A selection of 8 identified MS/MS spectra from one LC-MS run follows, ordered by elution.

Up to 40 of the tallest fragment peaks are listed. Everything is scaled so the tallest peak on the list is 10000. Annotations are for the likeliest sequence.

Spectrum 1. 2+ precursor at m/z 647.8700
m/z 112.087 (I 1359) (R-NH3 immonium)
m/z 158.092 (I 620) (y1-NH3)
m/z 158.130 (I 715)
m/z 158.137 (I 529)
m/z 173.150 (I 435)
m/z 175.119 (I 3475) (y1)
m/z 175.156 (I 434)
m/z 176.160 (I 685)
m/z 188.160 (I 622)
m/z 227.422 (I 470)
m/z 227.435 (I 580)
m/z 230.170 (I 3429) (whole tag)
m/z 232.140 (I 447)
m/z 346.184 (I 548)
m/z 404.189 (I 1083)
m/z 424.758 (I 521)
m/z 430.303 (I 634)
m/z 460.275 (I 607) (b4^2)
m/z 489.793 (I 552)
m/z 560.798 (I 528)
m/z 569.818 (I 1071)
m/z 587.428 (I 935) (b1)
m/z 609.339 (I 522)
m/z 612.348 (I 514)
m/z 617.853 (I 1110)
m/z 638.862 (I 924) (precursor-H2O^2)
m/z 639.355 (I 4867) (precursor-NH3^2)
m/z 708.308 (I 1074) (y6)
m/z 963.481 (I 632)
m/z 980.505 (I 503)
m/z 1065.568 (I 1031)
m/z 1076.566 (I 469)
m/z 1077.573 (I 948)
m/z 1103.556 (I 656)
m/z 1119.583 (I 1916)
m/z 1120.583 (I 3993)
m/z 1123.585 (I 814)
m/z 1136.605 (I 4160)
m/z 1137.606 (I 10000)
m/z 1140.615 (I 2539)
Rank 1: [+229.1629]-K[+229.1629]C[+71.0371]SASNR
ID confidence: 0.90

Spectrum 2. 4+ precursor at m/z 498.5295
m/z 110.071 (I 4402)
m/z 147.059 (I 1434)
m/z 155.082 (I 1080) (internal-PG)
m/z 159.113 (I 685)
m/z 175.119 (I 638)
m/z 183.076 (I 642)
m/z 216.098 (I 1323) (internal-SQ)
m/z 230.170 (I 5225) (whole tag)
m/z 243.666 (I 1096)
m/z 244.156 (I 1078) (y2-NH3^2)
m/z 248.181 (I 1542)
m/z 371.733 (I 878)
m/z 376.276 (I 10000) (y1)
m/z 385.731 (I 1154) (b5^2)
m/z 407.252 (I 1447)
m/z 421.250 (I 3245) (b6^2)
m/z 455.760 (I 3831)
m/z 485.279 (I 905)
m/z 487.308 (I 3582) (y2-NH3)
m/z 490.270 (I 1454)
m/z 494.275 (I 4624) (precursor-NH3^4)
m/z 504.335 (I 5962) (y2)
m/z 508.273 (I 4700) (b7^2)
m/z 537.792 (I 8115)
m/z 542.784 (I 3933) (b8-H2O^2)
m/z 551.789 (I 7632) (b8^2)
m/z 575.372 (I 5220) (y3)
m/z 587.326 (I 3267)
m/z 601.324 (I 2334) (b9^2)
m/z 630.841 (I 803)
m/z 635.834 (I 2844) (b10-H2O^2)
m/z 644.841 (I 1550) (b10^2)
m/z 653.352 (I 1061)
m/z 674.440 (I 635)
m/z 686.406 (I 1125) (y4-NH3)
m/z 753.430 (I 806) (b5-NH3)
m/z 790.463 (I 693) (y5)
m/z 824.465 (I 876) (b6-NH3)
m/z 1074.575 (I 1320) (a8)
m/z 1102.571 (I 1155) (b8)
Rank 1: [+229.1629]-MRPGVAC[+71.0371]SVSQAQK[+229.1629]
ID confidence: 0.90

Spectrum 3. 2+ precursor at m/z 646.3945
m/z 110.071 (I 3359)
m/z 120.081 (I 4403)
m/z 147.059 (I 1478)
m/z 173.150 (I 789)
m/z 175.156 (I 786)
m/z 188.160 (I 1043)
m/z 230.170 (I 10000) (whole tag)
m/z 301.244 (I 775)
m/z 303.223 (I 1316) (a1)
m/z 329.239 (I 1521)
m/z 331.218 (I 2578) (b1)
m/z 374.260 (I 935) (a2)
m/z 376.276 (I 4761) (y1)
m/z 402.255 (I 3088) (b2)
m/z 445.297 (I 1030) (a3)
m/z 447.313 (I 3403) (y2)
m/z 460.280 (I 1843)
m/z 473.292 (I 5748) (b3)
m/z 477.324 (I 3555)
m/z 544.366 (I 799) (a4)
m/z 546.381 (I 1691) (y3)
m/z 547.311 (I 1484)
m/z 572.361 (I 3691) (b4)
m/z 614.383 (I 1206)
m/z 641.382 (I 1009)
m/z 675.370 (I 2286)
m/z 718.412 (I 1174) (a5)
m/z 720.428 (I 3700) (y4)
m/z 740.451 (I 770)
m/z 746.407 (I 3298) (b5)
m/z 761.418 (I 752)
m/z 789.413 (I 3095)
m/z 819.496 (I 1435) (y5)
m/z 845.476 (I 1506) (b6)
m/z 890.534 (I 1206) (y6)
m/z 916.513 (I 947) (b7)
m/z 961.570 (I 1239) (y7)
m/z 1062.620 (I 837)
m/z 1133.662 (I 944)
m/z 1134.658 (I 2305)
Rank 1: [+229.1629]-TAAVC[+71.0371]VAK[+229.1629]
ID confidence: 0.90

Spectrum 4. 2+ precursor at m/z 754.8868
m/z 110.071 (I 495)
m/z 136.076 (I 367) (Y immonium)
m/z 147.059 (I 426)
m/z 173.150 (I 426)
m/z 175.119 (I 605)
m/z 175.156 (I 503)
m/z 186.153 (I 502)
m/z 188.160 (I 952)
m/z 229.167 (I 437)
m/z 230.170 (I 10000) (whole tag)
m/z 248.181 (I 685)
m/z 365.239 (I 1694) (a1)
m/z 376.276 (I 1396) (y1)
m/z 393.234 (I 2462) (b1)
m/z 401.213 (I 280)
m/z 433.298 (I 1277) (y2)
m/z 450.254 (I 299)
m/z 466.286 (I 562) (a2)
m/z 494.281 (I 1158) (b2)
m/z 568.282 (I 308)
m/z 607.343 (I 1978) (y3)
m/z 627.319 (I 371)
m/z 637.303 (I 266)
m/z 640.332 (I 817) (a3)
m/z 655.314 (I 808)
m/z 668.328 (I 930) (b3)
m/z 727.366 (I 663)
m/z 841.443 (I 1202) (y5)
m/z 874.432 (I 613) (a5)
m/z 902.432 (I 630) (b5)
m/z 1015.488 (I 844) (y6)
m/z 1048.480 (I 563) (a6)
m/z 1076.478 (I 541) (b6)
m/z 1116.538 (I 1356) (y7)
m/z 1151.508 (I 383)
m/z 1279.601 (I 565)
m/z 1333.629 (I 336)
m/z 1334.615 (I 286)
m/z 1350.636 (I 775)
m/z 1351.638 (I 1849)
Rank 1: [+229.1629]-YTC[+71.0371]SFC[+71.0371]GK[+229.1629]
ID confidence: 0.90

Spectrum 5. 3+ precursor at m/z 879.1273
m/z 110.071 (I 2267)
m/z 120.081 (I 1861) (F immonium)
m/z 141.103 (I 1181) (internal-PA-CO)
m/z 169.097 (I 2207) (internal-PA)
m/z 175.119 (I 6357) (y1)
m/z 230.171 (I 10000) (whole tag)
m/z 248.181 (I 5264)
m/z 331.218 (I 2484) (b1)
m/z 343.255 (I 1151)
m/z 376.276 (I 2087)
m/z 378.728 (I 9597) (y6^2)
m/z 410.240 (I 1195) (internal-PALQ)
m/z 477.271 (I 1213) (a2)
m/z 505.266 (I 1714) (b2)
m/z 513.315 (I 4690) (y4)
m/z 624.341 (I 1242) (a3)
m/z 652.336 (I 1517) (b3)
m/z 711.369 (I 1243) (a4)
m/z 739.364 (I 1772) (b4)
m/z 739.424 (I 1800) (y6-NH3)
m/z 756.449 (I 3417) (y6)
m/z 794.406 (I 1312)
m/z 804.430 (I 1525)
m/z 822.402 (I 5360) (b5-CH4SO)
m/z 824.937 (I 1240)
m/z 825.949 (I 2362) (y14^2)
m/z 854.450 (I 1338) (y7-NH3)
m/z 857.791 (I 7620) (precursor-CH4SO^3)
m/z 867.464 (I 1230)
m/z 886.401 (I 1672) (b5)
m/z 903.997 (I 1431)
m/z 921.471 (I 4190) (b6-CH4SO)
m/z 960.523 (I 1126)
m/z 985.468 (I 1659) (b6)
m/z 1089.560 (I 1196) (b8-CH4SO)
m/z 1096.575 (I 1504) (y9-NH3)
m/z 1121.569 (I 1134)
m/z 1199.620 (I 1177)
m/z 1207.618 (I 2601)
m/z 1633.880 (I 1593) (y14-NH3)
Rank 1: [+229.1629]-TC[+71.0371]FSM[+15.9949]VPALQQELDSRPQLR
ID confidence: 0.90

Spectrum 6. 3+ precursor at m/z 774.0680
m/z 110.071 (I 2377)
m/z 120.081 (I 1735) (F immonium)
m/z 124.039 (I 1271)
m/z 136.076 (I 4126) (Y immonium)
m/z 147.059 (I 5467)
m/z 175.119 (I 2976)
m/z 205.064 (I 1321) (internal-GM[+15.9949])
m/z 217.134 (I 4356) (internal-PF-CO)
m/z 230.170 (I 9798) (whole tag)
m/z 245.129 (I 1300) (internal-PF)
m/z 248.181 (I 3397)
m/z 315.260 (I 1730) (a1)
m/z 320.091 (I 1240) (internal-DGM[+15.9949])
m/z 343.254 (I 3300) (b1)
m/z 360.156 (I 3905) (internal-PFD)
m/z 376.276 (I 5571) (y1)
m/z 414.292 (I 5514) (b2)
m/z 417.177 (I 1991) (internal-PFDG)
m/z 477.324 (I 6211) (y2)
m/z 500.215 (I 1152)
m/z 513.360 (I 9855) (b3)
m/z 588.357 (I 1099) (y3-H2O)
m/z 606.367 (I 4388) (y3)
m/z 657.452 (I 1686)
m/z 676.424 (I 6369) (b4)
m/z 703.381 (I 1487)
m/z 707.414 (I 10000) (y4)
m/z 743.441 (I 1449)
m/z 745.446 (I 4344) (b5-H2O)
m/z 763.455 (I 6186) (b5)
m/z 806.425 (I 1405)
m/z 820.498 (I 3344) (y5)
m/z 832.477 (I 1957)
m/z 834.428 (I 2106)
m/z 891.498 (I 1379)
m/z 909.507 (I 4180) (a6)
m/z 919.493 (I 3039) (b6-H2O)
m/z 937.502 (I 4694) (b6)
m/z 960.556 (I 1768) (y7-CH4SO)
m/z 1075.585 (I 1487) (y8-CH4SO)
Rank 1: [+229.1629]-IAVYSC[+71.0371]PFDGM[+15.9949]ITETK[+229.1629]
ID confidence: 0.90

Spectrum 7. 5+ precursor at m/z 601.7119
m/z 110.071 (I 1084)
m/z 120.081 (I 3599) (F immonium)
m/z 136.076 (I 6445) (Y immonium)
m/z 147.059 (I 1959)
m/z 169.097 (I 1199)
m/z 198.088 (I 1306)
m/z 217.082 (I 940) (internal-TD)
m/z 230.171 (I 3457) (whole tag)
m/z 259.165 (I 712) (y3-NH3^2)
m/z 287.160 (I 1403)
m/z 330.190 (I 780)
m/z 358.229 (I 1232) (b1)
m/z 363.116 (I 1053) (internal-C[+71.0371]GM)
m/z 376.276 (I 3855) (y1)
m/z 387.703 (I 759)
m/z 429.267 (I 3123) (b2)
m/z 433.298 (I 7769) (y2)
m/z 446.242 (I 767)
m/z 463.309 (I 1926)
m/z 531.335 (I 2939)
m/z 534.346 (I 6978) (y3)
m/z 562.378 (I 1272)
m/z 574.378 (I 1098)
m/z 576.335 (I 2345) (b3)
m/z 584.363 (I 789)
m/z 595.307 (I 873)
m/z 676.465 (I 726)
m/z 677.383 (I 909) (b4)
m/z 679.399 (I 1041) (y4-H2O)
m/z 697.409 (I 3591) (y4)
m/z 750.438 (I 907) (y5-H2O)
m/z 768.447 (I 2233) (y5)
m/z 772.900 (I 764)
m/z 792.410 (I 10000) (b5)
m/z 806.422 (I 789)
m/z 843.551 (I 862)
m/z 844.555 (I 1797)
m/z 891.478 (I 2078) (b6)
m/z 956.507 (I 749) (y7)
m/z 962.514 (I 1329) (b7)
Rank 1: [+229.1629]-QAFTDVATGSLGQGLGAAC[+71.0371]GMAYTGK[+229.1629]
ID confidence: 0.90

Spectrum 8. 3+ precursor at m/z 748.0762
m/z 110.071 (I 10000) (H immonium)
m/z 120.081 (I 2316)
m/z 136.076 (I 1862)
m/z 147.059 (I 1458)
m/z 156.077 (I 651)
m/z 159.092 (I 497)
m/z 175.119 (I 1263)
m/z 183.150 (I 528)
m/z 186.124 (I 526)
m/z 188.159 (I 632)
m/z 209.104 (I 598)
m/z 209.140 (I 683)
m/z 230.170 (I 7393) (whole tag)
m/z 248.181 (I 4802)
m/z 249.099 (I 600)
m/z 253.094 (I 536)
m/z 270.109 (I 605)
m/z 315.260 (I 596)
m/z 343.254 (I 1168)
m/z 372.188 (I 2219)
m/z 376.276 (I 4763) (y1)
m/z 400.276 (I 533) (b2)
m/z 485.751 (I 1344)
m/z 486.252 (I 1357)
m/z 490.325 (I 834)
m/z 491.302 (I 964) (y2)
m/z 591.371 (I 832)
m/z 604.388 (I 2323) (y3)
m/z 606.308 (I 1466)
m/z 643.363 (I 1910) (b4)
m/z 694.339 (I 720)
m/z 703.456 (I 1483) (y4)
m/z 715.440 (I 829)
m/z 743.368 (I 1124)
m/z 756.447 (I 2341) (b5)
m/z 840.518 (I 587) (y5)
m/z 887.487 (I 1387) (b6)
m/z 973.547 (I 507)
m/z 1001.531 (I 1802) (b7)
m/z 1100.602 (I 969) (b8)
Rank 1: [+229.1629]-GLNELMNVC[+71.0371]QHVLDK[+229.1629]
ID confidence: 0.90

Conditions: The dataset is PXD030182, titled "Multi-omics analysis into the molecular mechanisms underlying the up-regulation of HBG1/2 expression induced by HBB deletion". Organism(s): Homo sapiens. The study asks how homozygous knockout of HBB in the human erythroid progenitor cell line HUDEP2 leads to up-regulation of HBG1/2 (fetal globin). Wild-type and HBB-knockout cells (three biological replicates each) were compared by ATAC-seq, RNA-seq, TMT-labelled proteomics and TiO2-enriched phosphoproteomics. Sample details: strain: HUDEP2; material: cells; mixed conditions: wild type and HBB knockout. Enzyme used for proteolysis: trypsin. Fragmentation was carried out by HCD, with LTQ Orbitrap as the instrument.